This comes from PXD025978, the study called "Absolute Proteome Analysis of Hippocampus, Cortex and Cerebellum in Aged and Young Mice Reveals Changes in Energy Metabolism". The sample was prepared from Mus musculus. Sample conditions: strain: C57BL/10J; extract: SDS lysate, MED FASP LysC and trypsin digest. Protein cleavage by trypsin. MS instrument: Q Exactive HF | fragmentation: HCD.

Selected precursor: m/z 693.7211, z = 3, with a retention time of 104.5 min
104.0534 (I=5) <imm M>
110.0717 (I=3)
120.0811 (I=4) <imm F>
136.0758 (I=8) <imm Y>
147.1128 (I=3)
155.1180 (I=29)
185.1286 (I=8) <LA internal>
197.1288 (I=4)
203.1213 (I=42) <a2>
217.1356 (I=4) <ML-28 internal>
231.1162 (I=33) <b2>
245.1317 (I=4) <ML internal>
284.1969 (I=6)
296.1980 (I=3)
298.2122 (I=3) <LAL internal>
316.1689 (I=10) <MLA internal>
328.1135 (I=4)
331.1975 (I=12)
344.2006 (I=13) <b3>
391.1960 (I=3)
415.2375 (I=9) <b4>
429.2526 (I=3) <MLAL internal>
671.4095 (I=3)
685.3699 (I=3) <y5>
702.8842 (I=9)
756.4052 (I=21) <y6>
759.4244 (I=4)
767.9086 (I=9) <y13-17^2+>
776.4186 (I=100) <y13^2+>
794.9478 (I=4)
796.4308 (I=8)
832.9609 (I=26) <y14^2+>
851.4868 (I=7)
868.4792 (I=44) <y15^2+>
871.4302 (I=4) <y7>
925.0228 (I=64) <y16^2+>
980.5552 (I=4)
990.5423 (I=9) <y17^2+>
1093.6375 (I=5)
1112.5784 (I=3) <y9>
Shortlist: {"VMLALPSVRQIDATYVRF": "high, 99%"}
Modified residues: none
Calculated mass: 2078.1347 Da
Precursor error: +3.3 ppm
Intensity explained: 80%
Bond coverage: 9 of 17
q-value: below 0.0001
Protein: Protein phosphatase 1 regulatory subunit 7 (Ppp1r7, Q3UM45)
Position in protein: 344-361
Neutral mass: 2078.141 Da